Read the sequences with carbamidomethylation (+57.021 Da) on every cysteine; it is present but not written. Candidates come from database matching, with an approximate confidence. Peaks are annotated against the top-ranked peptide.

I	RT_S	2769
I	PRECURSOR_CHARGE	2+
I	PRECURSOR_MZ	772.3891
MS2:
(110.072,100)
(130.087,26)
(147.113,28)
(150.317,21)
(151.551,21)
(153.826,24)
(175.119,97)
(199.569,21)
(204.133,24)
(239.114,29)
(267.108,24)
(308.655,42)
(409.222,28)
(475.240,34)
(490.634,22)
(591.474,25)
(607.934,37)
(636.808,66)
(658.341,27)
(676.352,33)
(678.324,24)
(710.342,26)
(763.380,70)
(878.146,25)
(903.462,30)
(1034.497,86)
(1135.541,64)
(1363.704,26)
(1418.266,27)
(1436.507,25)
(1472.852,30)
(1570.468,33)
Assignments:
175.119 → y1 +R
475.240 → y3 +YH
903.462 → y7
1034.497 → y8 +M
1135.541 → y9 +T
636.808 → y10²⁺ +H
409.222 → b4
658.341 → y5-NH3
678.324 → y11-H2O²⁺
763.380 → parent-H2O²⁺
239.114 → internal TH
110.072 → immonium H
Leading candidate: LGTHTMEVTVYHR
Posterior probability: 0.99
Chemical formula: C67H106N20O20S
Calculated mass: 1542.7613 Da
Mass error: +1.5 ppm
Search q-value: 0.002
Protein match: Melanocyte protein PMEL (Pmel, Q60696)
Location: 178-190
Protein's organism: Mus musculus
Observed mass: 1542.764 Da
Residues the ladder does not order: L1-T3, E7-V10, Y11-H12

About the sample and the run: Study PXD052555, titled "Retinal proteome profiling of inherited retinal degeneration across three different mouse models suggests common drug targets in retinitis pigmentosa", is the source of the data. Organism: Mus musculus. Retinal proteomes of inherited retinal degeneration mouse models were compared with age- and sex-matched wild-type mice to find shared disease pathways and possible drug targets in retinitis pigmentosa. This set holds the rd10 cohort reared in darkness to postnatal day 28, then moved to cyclic light and sampled at postnatal day 38, with 6 rd10 and 6 wild-type retinas analysed by data-dependent acquisition. The sample: material: retina; genotype: Pde6b rd10 homozygous; health: retinitis pigmentosa model; time: postnatal day 38; setting: dark rearing to postnatal day 28, then cyclic light rearing for 9 days; sex: male. The digestion used trypsin. Fragmentation by HCD; spectra measured on Q Exactive.